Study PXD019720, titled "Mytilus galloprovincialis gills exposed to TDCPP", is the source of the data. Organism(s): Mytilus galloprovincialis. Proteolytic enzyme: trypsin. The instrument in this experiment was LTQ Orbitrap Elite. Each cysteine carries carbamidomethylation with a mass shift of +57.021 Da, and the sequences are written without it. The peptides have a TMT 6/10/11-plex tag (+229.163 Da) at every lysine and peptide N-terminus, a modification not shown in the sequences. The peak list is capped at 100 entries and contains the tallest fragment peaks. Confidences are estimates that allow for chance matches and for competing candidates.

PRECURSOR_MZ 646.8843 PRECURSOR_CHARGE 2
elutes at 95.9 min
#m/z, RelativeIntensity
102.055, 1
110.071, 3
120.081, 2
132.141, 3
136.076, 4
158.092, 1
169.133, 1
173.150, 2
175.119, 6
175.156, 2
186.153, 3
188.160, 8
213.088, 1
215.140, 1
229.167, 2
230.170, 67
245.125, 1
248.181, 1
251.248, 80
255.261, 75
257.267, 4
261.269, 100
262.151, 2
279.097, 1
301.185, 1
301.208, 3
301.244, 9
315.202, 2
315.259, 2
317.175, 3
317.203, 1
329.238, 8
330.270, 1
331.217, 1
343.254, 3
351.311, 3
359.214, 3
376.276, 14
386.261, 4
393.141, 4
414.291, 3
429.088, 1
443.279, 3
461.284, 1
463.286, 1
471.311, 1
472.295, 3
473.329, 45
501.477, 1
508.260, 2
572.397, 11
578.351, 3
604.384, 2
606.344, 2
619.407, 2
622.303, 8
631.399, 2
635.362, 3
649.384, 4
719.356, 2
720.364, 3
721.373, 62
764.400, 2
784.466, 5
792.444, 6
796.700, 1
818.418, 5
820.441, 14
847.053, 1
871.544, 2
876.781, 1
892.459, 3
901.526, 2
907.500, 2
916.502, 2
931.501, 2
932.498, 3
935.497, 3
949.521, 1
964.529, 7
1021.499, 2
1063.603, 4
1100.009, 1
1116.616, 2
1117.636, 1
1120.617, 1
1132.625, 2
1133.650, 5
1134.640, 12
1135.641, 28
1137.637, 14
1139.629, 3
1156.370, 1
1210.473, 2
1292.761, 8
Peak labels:
m/z 136.076: immonium Y
m/z 230.170: intact tag
m/z 301.244: a1+
m/z 329.238: b1+
m/z 376.276: y1+
m/z 386.261: b2+
m/z 393.141: internal GGYD
m/z 443.279: b3+
m/z 473.329: y2+
m/z 572.397: y3+
m/z 578.351: a4+
m/z 606.344: b4+
m/z 721.373: b5+
m/z 792.444: a6+
m/z 820.441: b6+
m/z 907.500: y6+
m/z 964.529: y7+
m/z 1292.761: precursor+
Proposed sequence: VGGYDVPK (99%)
Modified residues: only the fixed ones; Molecular formula: C54[13C]8H99N11[15N]2O16; Monoisotopic mass: 1291.7542 Da; Mass error: -0.1 ppm; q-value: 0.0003; Measured neutral mass: 1291.754 Da; Order not fixed by the main ion series: none